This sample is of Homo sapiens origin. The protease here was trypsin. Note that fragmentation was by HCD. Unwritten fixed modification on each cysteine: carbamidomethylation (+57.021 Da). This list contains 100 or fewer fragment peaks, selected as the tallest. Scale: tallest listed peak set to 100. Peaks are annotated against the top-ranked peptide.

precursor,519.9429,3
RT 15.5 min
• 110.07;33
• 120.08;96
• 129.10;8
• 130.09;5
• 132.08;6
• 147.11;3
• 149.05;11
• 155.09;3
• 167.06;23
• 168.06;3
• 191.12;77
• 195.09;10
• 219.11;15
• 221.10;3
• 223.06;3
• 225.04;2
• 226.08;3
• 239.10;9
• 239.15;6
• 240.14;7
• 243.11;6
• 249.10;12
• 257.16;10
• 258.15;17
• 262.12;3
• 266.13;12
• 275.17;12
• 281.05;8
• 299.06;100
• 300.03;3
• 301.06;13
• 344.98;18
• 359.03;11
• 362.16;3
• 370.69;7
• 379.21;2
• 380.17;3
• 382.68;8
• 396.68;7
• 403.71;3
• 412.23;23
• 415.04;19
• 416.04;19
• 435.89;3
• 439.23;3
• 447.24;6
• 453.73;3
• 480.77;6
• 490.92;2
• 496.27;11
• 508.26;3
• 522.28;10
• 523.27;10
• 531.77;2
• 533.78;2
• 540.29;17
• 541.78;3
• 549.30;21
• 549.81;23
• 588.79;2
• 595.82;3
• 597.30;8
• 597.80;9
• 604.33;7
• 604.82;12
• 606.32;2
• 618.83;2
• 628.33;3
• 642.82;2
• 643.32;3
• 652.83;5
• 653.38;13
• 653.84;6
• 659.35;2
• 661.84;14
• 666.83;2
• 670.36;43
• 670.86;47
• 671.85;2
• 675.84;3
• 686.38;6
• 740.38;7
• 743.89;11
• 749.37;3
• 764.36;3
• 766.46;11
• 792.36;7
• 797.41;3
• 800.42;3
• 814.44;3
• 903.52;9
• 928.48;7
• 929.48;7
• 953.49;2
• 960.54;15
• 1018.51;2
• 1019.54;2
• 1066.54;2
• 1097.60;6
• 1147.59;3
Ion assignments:
- 110.07: immonium H
- 120.08: immonium F
- 129.10: y1-H2O
- 130.09: y1-NH3
- 147.11: y1
- 191.12: a2
- 195.09: internal HG
- 219.11: b2
- 243.11: internal NQ
- 257.16: y2-H2O
- 258.15: y2-NH3
- 262.12: internal FN
- 266.13: internal QH
- 275.17: y2
- 379.21: internal IQH
- 380.17: internal NQH
- 396.68: b7^2
- 412.23: y3
- 447.24: y11^3
- 480.77: y8^2
- 496.27: y12^3
- 522.28: y4-H2O
- 523.27: y4-NH3
- 540.29: y4
- 549.30: y9^2
- 549.81: y9^2 isotope
- 604.82: y10-NH3^2
- 653.38: y5
- 661.84: y11-NH3^2
- 670.36: y11^2
- 670.86: y11^2 isotope
- 743.89: y12^2
- 764.36: a7
- 766.46: y6
- 792.36: b7
- 903.52: y7
- 960.54: y8
- 1097.60: y9
Match: AFNQHGHLIQHQK - firm, 99%
Mods: none | Mass error: +6.9 ppm | Explained intensity: 59% | Source protein: Zinc finger protein 250 (ZNF250, P15622) | Location: 543-555 | Species: Homo sapiens | Observed mass: 1556.807 Da | Residues the ladder does not order: N3-Q4